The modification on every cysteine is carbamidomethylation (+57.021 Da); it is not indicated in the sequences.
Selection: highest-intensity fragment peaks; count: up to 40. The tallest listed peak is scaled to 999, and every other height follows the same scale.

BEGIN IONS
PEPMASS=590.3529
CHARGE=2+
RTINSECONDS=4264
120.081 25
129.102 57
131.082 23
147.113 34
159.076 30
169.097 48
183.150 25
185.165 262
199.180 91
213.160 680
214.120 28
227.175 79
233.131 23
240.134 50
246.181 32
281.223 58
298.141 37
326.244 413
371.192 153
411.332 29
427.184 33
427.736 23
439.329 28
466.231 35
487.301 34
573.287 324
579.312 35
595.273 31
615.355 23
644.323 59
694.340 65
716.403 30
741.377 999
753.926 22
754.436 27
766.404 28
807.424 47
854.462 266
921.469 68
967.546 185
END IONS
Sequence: VLILPAPAEEK
ID confidence: high, 99%
PTMs: none; Calculated monoisotopic mass: 1178.6911 Da; Error: +0.1 ppm; Intensity explained: 86%; Cleavages seen: 6 of 10; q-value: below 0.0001
Annotated peaks: 147.113 y1 | 573.287 y5 | 644.323 y6 | 741.377 y7 | 371.192 y7++ | 854.462 y8 | 427.736 y8++ | 967.546 y9 | 213.160 b2 | 326.244 b3 | 439.329 b4 | 129.102 y1-H2O | 185.165 a2 | 411.332 a4 | 169.097 internal PA | 199.180 internal LI-CO | 227.175 internal LI | 240.134 internal APA | 298.141 internal PAE | 427.184 internal PAEE | 466.231 internal PAPAE | 595.273 internal PAPAEE
Looks chimeric with: GTVNLDFADVK, 2+, precursor 589.81. Ions: 159.076 b2 | 246.181 y2 | 579.312 y5 | 694.340 y6 | 807.424 y7 | 921.469 y8

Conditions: The sample was digested using trypsin. Measured on Orbitrap Exploris 480 (HCD).